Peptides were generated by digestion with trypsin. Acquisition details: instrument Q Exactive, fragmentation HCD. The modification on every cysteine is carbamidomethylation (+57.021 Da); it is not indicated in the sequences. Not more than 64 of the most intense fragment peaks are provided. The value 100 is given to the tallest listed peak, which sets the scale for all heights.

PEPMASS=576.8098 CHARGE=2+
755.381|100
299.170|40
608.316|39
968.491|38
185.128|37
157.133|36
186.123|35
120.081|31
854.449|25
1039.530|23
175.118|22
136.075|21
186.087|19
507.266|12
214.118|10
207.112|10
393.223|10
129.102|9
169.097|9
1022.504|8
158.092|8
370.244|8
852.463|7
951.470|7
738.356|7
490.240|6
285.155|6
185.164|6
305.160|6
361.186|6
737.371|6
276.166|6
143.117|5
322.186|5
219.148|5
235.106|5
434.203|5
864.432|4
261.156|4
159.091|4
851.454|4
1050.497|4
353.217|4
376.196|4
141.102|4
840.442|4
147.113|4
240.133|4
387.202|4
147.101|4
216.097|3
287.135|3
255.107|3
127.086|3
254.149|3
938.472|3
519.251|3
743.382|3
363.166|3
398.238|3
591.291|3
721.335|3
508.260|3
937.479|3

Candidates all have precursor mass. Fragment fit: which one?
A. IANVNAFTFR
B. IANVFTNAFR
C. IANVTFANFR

It's B: IANVFTNAFR. Matched fragment ions of the b and y series: 9 for A, 12 for B and 10 for C.

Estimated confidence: very high
Labelled peaks: 175.118 -> y1; 322.186 -> y2; 393.223 -> y3; 507.266 -> y4; 608.316 -> y5; 755.381 -> y6; 854.449 -> y7; 968.491 -> y8; 1039.530 -> y9; 185.128 -> b2; 299.170 -> b3; 398.238 -> b4; 158.092 -> y1-NH3; 305.160 -> y2-NH3; 376.196 -> y3-NH3; 490.240 -> y4-NH3; 591.291 -> y5-NH3; 737.371 -> y6-H2O; 738.356 -> y6-NH3; 951.470 -> y8-NH3; 1022.504 -> y9-NH3; 157.133 -> a2; 370.244 -> a4; 186.087 -> int. AN; 186.123 -> int. NV-CO; 214.118 -> int. NV; 216.097 -> int. TN; 285.155 -> int. ANV; 287.135 -> int. TNA; 361.186 -> int. NVF; 363.166 -> int. FTN; 434.203 -> int. FTNA; 120.081 -> immonium F